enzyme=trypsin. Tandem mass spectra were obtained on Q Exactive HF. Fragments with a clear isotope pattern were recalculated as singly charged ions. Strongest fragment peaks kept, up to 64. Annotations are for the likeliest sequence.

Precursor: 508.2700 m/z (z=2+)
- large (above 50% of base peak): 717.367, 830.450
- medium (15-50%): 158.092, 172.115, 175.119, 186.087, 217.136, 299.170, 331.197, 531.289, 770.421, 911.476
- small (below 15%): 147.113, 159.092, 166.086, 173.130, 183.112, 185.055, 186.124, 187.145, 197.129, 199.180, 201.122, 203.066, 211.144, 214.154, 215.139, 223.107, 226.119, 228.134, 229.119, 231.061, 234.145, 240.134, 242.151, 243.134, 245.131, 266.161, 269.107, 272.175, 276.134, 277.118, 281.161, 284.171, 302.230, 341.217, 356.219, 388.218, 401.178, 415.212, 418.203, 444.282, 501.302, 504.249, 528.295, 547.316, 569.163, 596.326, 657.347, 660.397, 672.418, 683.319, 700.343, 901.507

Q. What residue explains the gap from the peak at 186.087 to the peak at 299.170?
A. The gap comes to 113.083. The residue that fits is leucine or isoleucine (L/I), residue mass 113.084.

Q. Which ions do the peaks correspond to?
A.
ion	m/z
y1 +R	175.12
y3 +NE	418.20
y4 +L	531.29
y5 +W	717.37
y6 +L	830.45
b2 +NA	186.09
b3 +L	299.17
y3-NH3	401.18
y5-NH3	700.34
b3-H2O	281.16
a2	158.09
int. LN	228.13
immonium W	159.09

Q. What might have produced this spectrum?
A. NALWLNER, 0.99

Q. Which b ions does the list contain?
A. b2 and b3.

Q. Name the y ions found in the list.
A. y1, y3, y4, y5 and y6.

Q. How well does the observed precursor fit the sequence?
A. Calc. m/z 508.2696, error +0.8 ppm.

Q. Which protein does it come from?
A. Propionyl-CoA carboxylase alpha chain, mitochondrial (PCCA, P05165), residues 281 to 288.